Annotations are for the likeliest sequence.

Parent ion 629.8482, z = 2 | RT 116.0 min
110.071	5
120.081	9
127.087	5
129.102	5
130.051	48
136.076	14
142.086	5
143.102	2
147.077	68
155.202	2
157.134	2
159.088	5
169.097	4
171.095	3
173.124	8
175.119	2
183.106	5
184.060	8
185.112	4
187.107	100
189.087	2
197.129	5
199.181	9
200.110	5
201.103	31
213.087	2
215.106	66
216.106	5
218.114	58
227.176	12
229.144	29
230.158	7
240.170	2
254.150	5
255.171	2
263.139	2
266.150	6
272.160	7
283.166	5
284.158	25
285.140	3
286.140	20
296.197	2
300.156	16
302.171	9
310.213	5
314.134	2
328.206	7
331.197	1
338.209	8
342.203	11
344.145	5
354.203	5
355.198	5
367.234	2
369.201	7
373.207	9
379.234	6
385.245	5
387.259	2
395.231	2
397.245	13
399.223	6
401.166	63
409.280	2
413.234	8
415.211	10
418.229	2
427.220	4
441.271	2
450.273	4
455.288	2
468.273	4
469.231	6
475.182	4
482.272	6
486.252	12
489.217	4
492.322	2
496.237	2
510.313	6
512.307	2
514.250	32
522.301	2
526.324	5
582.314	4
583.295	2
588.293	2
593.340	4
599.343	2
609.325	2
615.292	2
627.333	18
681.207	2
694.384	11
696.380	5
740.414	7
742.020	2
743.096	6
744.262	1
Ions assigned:
147.077	y(1) +Q
218.114	y(2) +A
331.197	y(3) +I
418.229	y(4) +S
215.106	b(2) +DV
286.140	b(3) +A
401.166	b(4) +D
514.250	b(5) +I
627.333	b(6) +I
740.414	b(7) +L
130.051	y(1)-NH3
496.237	b(5)-H2O
609.325	b(6)-H2O
187.107	a(2)
486.252	a(5)
599.343	a(6)
189.087	TS internal
199.181	II-CO internal
227.176	II internal
254.150	SIA-H2O internal
272.160	SIA internal
284.158	LTS-H2O internal
300.156	ADI internal
302.171	LTS internal
342.203	DII internal
373.207	TSIA internal
399.223	VADI internal
455.288	DIIL internal
Potential peptides: {"DVADIILTSIAQ": 0.99}
Mods: none
Precursor mass error: +0.2 ppm
Bonds covered: 10 of 11
Measured neutral mass: 1257.682 Da
Specificity: one end was not made by the enzyme

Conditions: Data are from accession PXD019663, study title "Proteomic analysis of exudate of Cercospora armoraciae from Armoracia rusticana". Sample organism: Cercospora armoraciae. The sample: material: hyphal exudate droplets; medium: potato dextrose agar; time: 20 days growth. The peptides result from digestion with trypsin. The spectra were recorded on Orbitrap Fusion Lumos.